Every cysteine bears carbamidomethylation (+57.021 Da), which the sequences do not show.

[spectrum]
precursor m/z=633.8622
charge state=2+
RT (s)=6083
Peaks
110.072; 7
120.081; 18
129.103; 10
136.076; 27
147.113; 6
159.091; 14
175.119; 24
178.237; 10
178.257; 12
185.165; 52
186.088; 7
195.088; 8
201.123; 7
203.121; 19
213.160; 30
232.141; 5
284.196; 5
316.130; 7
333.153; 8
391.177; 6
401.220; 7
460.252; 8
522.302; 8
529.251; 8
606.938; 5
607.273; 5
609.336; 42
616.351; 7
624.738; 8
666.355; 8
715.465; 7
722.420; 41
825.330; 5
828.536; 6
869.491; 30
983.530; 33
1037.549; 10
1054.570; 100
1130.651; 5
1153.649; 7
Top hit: LVANFLSAYLR (secure, 99%)
Mods: none | Chemical formula: C60H95N15O15 | Precursor mass error: -2.7 ppm | Share of listed intensity explained: 68% | Cleavages seen: 7 of 10 | Residues whose order the peaks leave open: L1-V2, A8-L10
Peaks accounted for: F immonium (120.081); Y immonium (136.076); y1 (175.119); a2 (185.165); int AN (186.088); int LS (201.123); b2 (213.160); b3 (284.196); y4 (522.302); y5 (609.336); y6 (722.420); y7 (869.491); y8 (983.530); y9-NH3 (1037.549); y9 (1054.570)

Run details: Sample species: Moorella thermoacetica ATCC 39073. Enzymatic digestion was performed using trypsin. The peptide ions were fragmented by HCD; the mass spectrometer was Orbitrap Fusion Lumos.